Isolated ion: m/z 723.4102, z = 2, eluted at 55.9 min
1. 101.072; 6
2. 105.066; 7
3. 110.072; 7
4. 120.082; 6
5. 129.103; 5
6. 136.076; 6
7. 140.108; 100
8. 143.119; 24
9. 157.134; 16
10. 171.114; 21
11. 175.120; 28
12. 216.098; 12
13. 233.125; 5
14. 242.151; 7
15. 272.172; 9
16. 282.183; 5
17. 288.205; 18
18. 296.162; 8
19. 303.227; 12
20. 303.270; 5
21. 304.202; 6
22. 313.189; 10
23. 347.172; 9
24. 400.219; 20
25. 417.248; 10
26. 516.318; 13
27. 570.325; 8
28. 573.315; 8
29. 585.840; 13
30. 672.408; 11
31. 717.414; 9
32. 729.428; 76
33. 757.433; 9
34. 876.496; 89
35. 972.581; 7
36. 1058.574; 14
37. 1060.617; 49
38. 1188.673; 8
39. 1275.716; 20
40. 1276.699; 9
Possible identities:
#1 AVSQK(prop)FGGVVELR: high
Calculated mass: 1444.8038 Da
Bond coverage: 10 of 12
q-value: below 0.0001
Protein's organism: Homo sapiens
Fragment matches:
| m/z | ion |
|---|---|
| 175.120 | y1 |
| 288.205 | y2 |
| 417.248 | y3 |
| 516.318 | y4 |
| 672.408 | y6 |
| 729.428 | y7 |
| 876.496 | y8 |
| 1060.617 | y9 |
| 1188.673 | y10 |
| 1275.716 | y11 |
| 171.114 | b2 |
| 570.325 | b5 |
| 400.219 | y3-NH3 |
| 585.840 | y10-H2O++ |
| 143.119 | a2 |
| 216.098 | int. SQ |
| 313.189 | int. QK(prop) |
| 101.072 | imm. Q |
| 120.082 | imm. F |

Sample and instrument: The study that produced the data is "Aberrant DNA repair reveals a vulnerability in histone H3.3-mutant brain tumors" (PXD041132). The sample derives from Homo sapiens. Experimental condition: strain: U2OS; material: cells (histone gel bands from total extract). Digest: trypsin. The spectra come from Q Exactive HF, and fragmentation was by HCD.